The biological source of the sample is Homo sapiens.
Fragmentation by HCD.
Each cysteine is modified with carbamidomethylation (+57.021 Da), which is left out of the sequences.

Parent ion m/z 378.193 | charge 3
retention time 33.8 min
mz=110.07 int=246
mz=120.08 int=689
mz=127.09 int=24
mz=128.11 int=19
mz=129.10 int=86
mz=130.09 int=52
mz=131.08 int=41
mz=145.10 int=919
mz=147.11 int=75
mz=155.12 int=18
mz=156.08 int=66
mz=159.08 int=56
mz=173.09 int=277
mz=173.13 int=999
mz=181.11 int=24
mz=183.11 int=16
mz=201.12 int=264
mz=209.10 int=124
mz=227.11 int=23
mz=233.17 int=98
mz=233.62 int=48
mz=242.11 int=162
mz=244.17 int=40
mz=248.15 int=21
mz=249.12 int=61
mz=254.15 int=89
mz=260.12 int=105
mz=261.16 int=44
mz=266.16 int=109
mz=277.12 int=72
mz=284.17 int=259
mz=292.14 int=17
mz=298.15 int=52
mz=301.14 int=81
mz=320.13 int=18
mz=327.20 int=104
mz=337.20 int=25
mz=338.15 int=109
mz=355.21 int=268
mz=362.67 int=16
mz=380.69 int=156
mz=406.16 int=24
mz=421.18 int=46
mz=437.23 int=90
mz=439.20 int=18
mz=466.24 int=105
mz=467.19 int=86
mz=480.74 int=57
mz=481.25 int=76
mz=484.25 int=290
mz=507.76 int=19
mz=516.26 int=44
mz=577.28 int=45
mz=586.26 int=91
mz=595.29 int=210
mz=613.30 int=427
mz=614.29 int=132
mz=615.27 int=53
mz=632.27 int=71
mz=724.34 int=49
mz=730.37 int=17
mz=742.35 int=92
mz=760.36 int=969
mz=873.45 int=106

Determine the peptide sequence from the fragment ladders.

Given a precursor m/z of 378.193 and a charge of 3+, the neutral mass equals 1131.557 Da.

Reading the y ions from the C-terminus, with water plus a proton (19.018) as the start:
y1 147.11: +128.09 = K
y2 284.17: +137.06 = H
y3 355.21: +71.04 = A
y4 484.25: +129.04 = E
y5 613.30: +129.05 = E
y6 760.36: +147.06 = F
y7 873.45: +113.09 = L/I
Gap from the last y ion to MH+: 259.11 = possibly C(+57.02) + V, or M + Q (order not shown)

The b series is read from the N-terminus and starts from a proton (1.007):
b2 173.09: +172.08 = possibly A + T (order not shown)
b3 260.12: +87.03 = S

Reading, N- to C-terminus: [172.08]SLFEEAHK (unresolved stretches are given as masses). L = Leu or Ile.

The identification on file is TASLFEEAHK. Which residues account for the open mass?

- TA: calculated 172.085, observed 172.08
Calculated mass 1131.556 Da; observed 1131.557 Da.

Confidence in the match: 0.99
Ions assigned: 147.11 is y1, 284.17 is y2, 355.21 is y3, 484.25 is y4, 613.30 is y5, 760.36 is y6, 380.69 is y6++, 873.45 is y7, 437.23 is y7++, 480.74 is y8++, 516.26 is y9++, 173.09 is b2, 260.12 is b3, 129.10 is y1-H2O, 130.09 is y1-NH3, 266.16 is y2-H2O, 337.20 is y3-H2O, 466.24 is y4-H2O, 233.62 is y4-H2O++, 595.29 is y5-H2O, 298.15 is y5-H2O++, 742.35 is y6-H2O, 242.11 is b3-H2O, 145.10 is a2, 131.08 is internal-AS-CO, 159.08 is internal-AS, 173.13 is internal-SL-CO, 181.11 is internal-AH-CO, 183.11 is internal-SL-H2O, 201.12 is internal-SL, 209.10 is internal-AH, 233.17 is internal-LF-CO, 249.12 is internal-FE-CO, 261.16 is internal-LF, 277.12 is internal-FE, 320.13 is internal-EAH-H2O, 338.15 is internal-EAH, 406.16 is internal-FEE, 467.19 is internal-EEAH, 110.07 is imm H, 120.08 is imm F